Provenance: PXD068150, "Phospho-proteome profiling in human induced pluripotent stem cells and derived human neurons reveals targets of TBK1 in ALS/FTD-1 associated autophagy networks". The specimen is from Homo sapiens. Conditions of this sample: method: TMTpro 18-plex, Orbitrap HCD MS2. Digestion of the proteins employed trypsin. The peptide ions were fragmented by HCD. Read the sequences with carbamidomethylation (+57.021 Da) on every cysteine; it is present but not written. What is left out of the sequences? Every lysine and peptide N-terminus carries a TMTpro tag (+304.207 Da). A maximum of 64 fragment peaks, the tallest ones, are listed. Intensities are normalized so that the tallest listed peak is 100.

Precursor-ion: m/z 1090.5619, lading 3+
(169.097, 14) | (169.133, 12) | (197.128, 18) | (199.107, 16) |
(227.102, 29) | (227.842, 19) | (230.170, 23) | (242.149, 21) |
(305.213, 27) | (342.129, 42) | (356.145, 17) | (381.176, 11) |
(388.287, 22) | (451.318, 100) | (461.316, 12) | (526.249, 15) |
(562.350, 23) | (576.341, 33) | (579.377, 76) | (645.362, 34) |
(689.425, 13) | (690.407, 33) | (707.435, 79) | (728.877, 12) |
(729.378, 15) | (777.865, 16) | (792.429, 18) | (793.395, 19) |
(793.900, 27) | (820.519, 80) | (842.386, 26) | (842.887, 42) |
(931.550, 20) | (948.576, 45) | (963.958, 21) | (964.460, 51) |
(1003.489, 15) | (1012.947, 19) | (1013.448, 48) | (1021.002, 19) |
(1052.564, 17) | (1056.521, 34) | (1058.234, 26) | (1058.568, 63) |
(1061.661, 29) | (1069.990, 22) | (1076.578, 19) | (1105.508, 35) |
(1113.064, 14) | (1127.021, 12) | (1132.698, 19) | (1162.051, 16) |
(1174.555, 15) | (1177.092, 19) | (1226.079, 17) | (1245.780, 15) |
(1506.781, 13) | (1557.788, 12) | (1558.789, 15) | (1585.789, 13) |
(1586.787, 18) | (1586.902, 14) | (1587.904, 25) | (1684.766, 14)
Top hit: RDS[Phospho]FLGGGPGPEEPEDLALQLQQK, 99%
Modifications: phosphorylation on S3
Molecular formula: C128[13C]14H228N33[15N]4O48P
Calculated monoisotopic mass: 3268.6626 Da
Error: +0.4 ppm
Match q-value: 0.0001
Protein match: BICD family-like cargo adapter 2 (BICDL2, A1A5D9)
Measured neutral mass: 3268.664 Da
Order not shown by the fragments: S3-L5, P9-E12, P14-D16
Fragment ions: 451.32 y1, 579.38 y2, 707.44 y3, 820.52 y4, 948.58 y5, 1061.66 y6, 1132.70 y7, 1245.78 y8, 1586.90 y11, 461.32 b1, 576.34 b2, 1003.49 b5, 1174.56 b8, 777.87 b12++, 842.39 b13++, 1012.95 b16++, 562.35 y2-NH3, 689.43 y3-H2O, 690.41 y3-NH3, 931.55 y5-NH3, 645.36 b3-H3PO4, 792.43 b4-H3PO4, 1076.58 b8-H3PO4, 728.88 b12-H3PO4++, 1585.79 b13-H3PO4, 793.40 b13-H3PO4++, 963.96 b16-H3PO4++, 199.11 internal-PE-CO, 227.10 internal-PE, 242.15 internal-LQ, 342.13 internal-PED, 356.15 internal-PEE, 381.18 internal-PGPE, 526.25 internal-PEDLA, 305.21 tag ion, 729.38 b12-H3PO4++ isotope, 793.90 b13-H3PO4++ isotope, 842.89 b13++ isotope, 1586.79 b13-H3PO4 isotope, 1587.90 y11 isotope